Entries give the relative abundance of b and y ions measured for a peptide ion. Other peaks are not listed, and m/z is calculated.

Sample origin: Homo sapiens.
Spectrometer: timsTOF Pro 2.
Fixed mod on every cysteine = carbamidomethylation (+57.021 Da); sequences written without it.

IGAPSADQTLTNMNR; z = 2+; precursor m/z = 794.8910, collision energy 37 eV
242.150  41% b3
289.162  35% y2
420.202  73% y3
426.235  42% b5
497.272  98% b6
534.245  76% y4
612.299  17% b7
635.293  68% y5
748.377  95% y6
841.405  47% b9
849.425  38% y7
977.483  100% y8
1092.510  58% y9
1163.547  17% y10
1250.579  17% y11
1347.632  35% y12
1475.691  33% y14

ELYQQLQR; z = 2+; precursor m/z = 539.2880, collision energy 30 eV
243.134  34% b2
303.178  21% y2
416.262  50% y3
544.320  100% y4
672.379  43% y5
835.442  60% y6

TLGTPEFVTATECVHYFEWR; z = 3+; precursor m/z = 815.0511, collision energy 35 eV
272.160  87% b3
361.198  50% y2
373.208  49% b4
490.241  60% y3
599.304  43% b6
637.309  49% y4
713.814  53% y10++
799.856  43% y12++
800.373  9% y5
845.440  44% b8
849.391  51% y13++
922.925  10% y14++
937.432  100% y6
987.446  42% y15++
1035.973  62% y16++
1036.500  9% y7
1086.496  32% y17++
1115.007  12% y18++
1247.615  34% b12
1497.658  47% y11

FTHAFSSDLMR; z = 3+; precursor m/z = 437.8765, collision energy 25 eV
306.159  71% y2
386.182  36% b3
419.243  100% y3
457.219  78% b4
532.253  13% y9++
534.270  62% y4
604.288  65% b5
621.302  77% y5
691.320  29% b6
708.334  60% y6
855.403  26% y7
893.379  34% b8
926.440  14% y8

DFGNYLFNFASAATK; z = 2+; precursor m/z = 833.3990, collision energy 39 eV
248.160  36% y2
263.103  85% b2
319.198  100% y3
320.124  65% b3
434.167  33% b4
477.267  82% y5
548.304  83% y6
597.230  79% b5
695.372  98% y7
710.314  47% b6
809.415  33% y8
956.484  62% y9
1069.568  70% y10
1232.631  17% y11
1403.695  18% y13

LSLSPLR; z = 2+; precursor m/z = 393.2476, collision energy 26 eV
288.203  16% y2
385.256  65% y3
472.288  100% y4
585.372  44% y5
672.404  97% y6

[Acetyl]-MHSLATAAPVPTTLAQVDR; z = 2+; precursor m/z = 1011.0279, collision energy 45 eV
311.117  35% b2
398.149  69% b3
511.233  15% b4
582.270  31% b5
683.318  100% b6
754.355  40% b7
825.392  17% b8
1000.542  71% y9
1021.514  13% b10
1118.566  14% b11
1196.663  56% y11
1267.700  28% y12
1439.785  47% y14
1510.822  69% y15

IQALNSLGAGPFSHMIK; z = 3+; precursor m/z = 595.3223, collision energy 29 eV
313.187  100% b3
381.702  81% y6++
430.228  35% y7++
458.739  76% y8++
494.258  36% y9++
522.768  35% y10++
528.296  23% y4
579.310  73% y11++
615.328  15% y5
697.365  55% b14++
736.390  93% y14++
762.397  28% y6
835.938  15% y16++
916.471  88% y8
925.510  72% b10
987.508  29% y9
1044.530  77% y10
1157.614  49% y11
1244.646  57% y12
1358.688  40% y13

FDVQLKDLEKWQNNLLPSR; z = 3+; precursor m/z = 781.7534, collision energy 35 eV
263.103  61% b2
359.204  44% y3
471.262  15% y8++
472.288  44% y4
490.230  74% b4
585.372  10% y5
603.314  24% b5
608.832  22% b10++
628.349  70% y10++
692.870  10% y11++
699.415  20% y6
749.412  73% y12++
765.901  40% b12++
806.926  100% y13++
813.458  44% y7
870.973  21% y14++
927.515  67% y15++
941.516  25% y8
993.028  24% b16++
1041.079  38% y17++
1085.071  30% b18++
1088.562  46% b9
1098.592  49% y18++
1127.596  48% y9
1216.657  51% b10
1255.691  11% y10
1497.817  24% y12
1530.795  20% b12

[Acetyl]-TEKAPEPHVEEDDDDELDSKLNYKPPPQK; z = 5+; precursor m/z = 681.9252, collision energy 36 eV
235.142  100% y4++
275.171  72% y2
372.224  37% y3
401.203  30% b3
466.727  62% b8++
469.277  76% y4
472.240  51% b4
566.330  91% y5
569.293  73% b5
698.336  71% b6
702.818  29% b12++
760.331  16% b13++
764.430  42% y13++
795.388  13% b7
857.488  14% y7
875.358  35% b15++
939.879  99% b16++
971.531  16% y8
1031.516  27% b9
1084.615  56% y9

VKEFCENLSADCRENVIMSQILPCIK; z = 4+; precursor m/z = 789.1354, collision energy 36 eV
357.213  34% b3
420.228  11% y3
454.203  21% b7++
510.745  29% b8++
517.280  100% y4
630.364  28% y5
647.293  9% b11++
743.448  11% y6
871.507  8% y7
907.398  4% b7
926.901  19% b15++
958.539  14% y8
976.435  19% b16++
1032.978  8% b17++
1067.526  18% y18++
1089.579  24% y9
1098.498  4% b18++
1142.014  9% b19++
1206.043  14% b20++
1367.653  12% b23++
1453.609  4% b12

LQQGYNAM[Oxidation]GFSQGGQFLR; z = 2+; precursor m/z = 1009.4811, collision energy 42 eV
370.208  22% b3
435.271  100% y3
563.330  87% y4
590.293  24% b5
620.352  98% y5
677.373  63% y6
704.336  22% b6
775.373  22% b7
892.464  70% y8
1039.532  50% y9
1126.499  24% b10
1243.589  22% y11
1648.754  24% y15